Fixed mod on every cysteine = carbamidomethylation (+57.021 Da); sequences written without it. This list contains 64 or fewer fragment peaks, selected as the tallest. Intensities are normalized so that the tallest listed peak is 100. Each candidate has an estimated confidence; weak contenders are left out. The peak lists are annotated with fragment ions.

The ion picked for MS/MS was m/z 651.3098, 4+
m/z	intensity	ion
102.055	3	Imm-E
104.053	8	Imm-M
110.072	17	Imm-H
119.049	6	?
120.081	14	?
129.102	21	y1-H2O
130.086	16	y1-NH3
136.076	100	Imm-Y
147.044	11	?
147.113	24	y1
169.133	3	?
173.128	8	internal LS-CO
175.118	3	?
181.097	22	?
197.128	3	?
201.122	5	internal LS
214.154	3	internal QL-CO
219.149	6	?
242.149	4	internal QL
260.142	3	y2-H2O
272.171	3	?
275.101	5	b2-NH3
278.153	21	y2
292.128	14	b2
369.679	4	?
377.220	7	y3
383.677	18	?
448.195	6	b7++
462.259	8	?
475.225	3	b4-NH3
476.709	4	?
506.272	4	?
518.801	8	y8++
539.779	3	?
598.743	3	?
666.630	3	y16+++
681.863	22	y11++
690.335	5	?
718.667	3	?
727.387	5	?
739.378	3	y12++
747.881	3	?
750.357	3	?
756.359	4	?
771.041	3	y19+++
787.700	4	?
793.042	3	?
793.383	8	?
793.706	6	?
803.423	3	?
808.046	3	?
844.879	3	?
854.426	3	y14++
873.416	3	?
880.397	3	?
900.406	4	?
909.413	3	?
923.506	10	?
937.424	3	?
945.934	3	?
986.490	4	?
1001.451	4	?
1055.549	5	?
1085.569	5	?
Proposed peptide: YQLSIHETEDPNDNRYLLVMK with an aluminium ion in place of three protons (+23.958 Da) (unlocalised)
Assignment confidence: uncertain

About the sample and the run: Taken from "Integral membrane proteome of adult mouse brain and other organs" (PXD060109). The biological source of the sample is Mus musculus. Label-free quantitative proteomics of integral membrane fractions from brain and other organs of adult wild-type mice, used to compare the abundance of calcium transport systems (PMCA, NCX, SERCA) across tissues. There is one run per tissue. Digest: trypsin.